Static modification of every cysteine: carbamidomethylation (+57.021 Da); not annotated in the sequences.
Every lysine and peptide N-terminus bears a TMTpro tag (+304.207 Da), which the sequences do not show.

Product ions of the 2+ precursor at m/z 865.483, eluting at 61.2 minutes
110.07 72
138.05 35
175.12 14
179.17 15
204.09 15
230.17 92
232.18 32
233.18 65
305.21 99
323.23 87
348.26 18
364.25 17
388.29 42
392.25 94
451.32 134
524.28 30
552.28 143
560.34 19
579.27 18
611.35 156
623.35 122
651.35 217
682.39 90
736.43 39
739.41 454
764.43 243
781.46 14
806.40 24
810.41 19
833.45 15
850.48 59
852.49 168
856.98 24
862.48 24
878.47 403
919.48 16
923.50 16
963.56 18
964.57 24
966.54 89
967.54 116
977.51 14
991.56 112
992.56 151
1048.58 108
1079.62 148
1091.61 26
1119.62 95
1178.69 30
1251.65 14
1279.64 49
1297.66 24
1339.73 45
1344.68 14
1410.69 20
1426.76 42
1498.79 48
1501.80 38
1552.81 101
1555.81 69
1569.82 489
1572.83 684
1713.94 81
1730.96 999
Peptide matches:
  SCVLNIGACK, near certain, 99%
Interpreted peaks: 451.32 y1, 611.35 y2, 682.39 y3, 739.41 y4, 852.49 y5, 966.54 y6, 1079.62 y7, 1178.69 y8, 392.25 b1, 552.28 b2, 651.35 b3, 764.43 b4, 878.47 b5, 991.56 b6, 1048.58 b7, 1119.62 b8, 1279.64 b9, 364.25 a1, 524.28 a2, 623.35 a3, 736.43 a4, 850.48 a5, 963.56 a6, 1251.65 a9, 305.21 whole tag

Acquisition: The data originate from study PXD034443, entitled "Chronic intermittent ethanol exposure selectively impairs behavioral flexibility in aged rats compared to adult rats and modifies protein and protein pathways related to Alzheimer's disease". Biological source: Rattus norvegicus. Experimental condition: material: hippocampus; time: aged (70 weeks old at start); tmt mix: ethanol gavage and water gavage rats; fraction: 14. The protease here was trypsin. Acquisition was done on Q Exactive HF.